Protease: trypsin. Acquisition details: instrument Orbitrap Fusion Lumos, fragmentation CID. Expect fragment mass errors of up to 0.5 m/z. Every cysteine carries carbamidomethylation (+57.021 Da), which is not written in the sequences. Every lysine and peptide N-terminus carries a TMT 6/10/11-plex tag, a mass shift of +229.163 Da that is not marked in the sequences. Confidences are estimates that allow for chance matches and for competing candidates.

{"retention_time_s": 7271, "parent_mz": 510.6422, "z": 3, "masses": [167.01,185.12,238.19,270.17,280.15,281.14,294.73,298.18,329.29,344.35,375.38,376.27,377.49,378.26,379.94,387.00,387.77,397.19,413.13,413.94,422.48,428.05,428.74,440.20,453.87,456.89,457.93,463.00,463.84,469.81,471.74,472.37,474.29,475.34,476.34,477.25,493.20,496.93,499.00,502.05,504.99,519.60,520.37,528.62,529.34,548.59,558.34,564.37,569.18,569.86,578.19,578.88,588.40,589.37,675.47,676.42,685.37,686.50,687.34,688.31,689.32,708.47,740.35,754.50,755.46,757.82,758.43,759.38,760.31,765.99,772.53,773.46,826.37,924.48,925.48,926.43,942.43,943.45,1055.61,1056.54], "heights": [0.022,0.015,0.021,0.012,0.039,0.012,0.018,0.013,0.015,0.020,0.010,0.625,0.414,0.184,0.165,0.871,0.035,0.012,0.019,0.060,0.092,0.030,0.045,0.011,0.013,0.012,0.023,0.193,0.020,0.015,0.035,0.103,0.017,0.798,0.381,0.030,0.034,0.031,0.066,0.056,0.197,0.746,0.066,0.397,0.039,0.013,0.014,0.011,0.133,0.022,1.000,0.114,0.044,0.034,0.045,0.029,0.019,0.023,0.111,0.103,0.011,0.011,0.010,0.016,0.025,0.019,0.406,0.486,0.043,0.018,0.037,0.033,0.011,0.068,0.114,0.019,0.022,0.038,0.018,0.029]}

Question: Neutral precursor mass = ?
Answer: M = (m/z − 1.00728) × 3 = 1528.905 Da.

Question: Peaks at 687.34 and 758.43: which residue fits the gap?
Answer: gap=71.09; residue=alanine (A); residue mass=71.04

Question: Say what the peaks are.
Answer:
- 376.27: y1 +K
- 475.34: y2 +V
- 238.19: y2^2
- 588.40: y3 +L
- 675.47: y4 +S
- 772.53: y5 +P
- 387.00: y5^2
- 422.48: y6^2 +A
- 687.34: b4
- 758.43: b5 +A
- 379.94: b5^2
- 942.43: b7 +PS
- 471.74: b7^2
- 528.62: b8^2 +L
- 578.19: b9^2 +V
- 924.48: b7-H2O
- 463.00: b7-H2O^2
- 519.60: b8-H2O^2
- 504.99: parent-H2O^3

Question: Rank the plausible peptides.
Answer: AWAEAPSLVK 0.99

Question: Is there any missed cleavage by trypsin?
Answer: Count: 0.

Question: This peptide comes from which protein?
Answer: Retinoic acid-induced protein 1 (RAI1, Q7Z5J4), residues 625 to 634.

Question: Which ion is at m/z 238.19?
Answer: Peak at m/z 238.19, assigned y2^2: the last 2 residues (VK), charge 2+.

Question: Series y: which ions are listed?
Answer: y1, y2, y3, y4, y5 and y6.